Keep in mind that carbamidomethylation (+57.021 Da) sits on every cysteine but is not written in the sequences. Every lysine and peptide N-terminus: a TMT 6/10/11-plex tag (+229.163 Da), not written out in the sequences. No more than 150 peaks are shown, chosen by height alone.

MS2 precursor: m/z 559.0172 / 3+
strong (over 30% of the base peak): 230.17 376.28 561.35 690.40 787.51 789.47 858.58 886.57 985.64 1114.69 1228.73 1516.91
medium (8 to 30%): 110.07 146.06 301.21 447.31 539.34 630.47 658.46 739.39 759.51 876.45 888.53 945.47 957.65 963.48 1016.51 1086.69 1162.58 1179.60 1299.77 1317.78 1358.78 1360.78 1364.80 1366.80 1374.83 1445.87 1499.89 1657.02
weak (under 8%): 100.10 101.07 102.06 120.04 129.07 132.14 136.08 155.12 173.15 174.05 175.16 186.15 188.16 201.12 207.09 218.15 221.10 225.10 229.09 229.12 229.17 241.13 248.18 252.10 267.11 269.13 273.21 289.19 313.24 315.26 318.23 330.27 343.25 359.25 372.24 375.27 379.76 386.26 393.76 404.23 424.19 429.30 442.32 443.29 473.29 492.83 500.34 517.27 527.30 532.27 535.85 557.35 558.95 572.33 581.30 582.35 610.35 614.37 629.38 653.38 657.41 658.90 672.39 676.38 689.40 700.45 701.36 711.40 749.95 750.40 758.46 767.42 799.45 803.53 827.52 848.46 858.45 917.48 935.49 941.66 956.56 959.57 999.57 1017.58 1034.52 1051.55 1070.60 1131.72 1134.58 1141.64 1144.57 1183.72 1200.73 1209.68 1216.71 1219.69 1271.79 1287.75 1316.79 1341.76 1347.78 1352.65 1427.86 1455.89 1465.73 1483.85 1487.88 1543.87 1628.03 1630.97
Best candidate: AKEVVENAK
Match confidence: 99%
Next best: none found
Mods: only the fixed ones
Chemical formula: C66[13C]12H134N15[15N]3O21
Theoretical neutral mass: 1674.0285 Da
Error: +0.8 ppm
Explained intensity: 59%
Backbone bonds with an ion: 8 of 8
Taxon: Staphylococcus aureus
Residues the ladder does not order: none
Explained peaks: 102.06 -> E immonium; 201.12 -> int(EV-CO); 229.12 -> int(EV); 230.17 -> intact tag; 273.21 -> a1; 301.21 -> b1; 359.25 -> y1-NH3; 376.28 -> y1; 429.30 -> y2-H2O; 447.31 -> y2; 561.35 -> y3; 630.47 -> a2; 658.46 -> b2; 672.39 -> y4-H2O; 690.40 -> y4; 759.51 -> a3; 787.51 -> b3; 789.47 -> y5; 858.58 -> a4; 886.57 -> b4; 888.53 -> y6; 957.65 -> a5; 985.64 -> b5; 999.57 -> y7-H2O; 1017.58 -> y7; 1086.69 -> a6; 1114.69 -> b6; 1200.73 -> a7; 1228.73 -> b7; 1299.77 -> b8; 1374.83 -> y8

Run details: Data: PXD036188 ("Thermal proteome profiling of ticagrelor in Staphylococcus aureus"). The material is from Staphylococcus aureus. Recorded for this sample: tmt mix: ticagrelor doses and temperatures (2D thermal proteome profiling). Digestion of the proteins employed trypsin. MS used: Q Exactive.